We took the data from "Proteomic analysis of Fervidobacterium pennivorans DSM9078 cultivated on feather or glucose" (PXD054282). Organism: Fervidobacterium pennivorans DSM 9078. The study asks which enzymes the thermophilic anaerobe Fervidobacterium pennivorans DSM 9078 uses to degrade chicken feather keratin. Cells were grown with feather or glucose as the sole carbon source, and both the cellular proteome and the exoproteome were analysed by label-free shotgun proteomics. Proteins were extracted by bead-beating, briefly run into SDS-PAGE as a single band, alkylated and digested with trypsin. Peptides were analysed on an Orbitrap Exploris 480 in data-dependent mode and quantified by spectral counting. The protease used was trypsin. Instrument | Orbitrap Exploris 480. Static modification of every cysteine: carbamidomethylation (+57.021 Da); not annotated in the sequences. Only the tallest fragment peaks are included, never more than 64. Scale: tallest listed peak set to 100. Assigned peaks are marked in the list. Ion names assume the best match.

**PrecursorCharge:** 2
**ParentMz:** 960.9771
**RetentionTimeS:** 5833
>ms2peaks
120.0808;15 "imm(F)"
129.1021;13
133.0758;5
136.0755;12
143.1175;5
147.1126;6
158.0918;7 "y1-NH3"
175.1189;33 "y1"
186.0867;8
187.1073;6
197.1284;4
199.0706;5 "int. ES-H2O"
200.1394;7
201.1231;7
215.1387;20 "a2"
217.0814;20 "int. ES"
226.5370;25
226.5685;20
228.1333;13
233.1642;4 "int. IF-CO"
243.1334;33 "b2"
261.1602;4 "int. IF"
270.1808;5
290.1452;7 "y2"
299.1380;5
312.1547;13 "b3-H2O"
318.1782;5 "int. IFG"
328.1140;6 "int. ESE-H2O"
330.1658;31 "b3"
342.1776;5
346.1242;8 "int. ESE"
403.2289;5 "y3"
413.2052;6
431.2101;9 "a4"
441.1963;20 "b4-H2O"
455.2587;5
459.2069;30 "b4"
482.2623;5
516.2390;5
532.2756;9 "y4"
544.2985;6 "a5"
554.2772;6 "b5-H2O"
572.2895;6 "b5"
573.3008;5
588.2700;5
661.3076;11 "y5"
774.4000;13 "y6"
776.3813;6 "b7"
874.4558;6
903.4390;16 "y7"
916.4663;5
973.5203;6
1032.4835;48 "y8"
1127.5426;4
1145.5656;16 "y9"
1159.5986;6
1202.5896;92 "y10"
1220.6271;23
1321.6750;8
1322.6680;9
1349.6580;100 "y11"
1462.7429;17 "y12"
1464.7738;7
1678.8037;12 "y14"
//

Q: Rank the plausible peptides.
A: {"LESEIFGIEEIEEIDR": 0.99}

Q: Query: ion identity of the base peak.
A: m/z 1349.6580 is y11: the last 11 residues (FGIEEIEEIDR), charge 1+.

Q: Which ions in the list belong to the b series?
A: b2, b3, b4, b5 and b7.

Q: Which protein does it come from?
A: PAS domain S-box (Ferpe_1899, H9UEK5), residues 49 to 64.